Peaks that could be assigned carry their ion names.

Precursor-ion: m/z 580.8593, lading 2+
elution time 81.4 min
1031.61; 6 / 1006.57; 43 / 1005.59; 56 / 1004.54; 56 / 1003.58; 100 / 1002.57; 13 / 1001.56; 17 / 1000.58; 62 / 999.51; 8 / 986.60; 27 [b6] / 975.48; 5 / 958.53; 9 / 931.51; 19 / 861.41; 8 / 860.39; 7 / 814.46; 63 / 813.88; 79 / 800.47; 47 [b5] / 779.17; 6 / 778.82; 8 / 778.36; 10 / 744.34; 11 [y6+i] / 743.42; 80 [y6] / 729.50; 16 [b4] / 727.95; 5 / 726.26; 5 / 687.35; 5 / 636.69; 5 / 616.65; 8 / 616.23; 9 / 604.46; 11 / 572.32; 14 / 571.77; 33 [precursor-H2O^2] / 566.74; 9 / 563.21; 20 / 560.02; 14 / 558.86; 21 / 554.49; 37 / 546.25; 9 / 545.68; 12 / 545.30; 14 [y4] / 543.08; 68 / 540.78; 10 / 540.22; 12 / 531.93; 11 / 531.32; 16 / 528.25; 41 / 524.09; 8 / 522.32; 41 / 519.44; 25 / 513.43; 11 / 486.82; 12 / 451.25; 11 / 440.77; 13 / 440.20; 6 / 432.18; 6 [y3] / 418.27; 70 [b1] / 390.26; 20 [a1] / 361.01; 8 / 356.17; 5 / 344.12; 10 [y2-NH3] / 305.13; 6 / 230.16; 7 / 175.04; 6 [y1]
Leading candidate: [TMTpro]-LPTLAWR (confidence 0.98)
Calculated monoisotopic mass: 1159.7038 Da; Explained intensity: 24%; Bond coverage: 5 of 6; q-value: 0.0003; Taxon: Streptomyces formicae; Measured neutral mass: 1159.704 Da

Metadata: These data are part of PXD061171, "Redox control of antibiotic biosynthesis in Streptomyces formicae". This one is from Streptomyces formicae. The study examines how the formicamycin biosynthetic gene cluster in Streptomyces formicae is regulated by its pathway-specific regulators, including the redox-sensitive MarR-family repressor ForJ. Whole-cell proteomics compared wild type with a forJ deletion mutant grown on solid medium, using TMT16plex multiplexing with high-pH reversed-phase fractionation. Experimental condition: material: whole-cell biomass; medium: SFM agar; time: 5 days growth. The protease here was trypsin. The spectra come from Orbitrap Eclipse, and fragmentation was by CID. MS2 resolution: low (0.5 m/z tolerance).